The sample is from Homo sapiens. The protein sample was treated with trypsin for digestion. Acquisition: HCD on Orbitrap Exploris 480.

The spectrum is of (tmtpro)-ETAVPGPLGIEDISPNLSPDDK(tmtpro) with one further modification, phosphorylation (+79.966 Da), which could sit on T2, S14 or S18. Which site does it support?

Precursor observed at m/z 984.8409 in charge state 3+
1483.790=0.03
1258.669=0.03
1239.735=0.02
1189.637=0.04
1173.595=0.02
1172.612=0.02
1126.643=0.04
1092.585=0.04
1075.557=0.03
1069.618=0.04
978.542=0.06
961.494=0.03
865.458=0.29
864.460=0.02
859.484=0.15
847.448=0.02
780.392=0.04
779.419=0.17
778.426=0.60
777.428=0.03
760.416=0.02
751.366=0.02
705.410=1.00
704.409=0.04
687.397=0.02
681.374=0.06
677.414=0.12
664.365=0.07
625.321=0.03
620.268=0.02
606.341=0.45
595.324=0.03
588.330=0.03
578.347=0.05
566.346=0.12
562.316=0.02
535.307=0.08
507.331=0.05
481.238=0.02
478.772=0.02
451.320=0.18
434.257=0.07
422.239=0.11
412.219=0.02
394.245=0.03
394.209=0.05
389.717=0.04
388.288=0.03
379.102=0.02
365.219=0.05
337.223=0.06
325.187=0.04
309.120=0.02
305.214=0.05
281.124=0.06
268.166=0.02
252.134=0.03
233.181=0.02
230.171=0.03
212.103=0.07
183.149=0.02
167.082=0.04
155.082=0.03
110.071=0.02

When tested against y5 at 865.458, y6 at 978.542 and y7 at 1092.585, the placement at S14 holds and the placement at S18 does not. Take b3 at 606.341, b4 at 705.410 and b6 at 859.484: this evidence fits S14 and not T2. Site assignment: S14 ((tmtpro)-ETAVPGPLGIEDIS(ph)PNLSPDDK(tmtpro)).

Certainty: firm, 99%
Assigned peaks: 155.082 internal PG, 212.103 internal PN, 252.134 internal PGP, 268.166 internal AVP, 305.214 whole tag, 325.187 internal PNL, 365.219 internal PGPL, 379.102 internal S(ph)PN, 389.717 y4^2+, 412.219 internal PNLS, 422.239 internal PGPLG, 434.257 b1, 451.320 y1, 535.307 b2, 566.346 y2, 578.347 a3, 588.330 b3-H2O, 595.324 y8^2+, 606.341 b3, 625.321 internal PLGIED, 677.414 a4, 681.374 y3, 687.397 b4-H2O, 705.410 b4, 760.416 y4-H2O, 778.426 y4, 847.448 y5-H2O, 859.484 b6, 865.458 y5, 978.542 y6, 1069.618 b8, 1075.557 y7-NH3, 1092.585 y7, 1126.643 b9, 1172.612 y8-NH3, 1189.637 y8, 1239.735 b10, 1258.669 y9-H3PO4, 1483.790 b12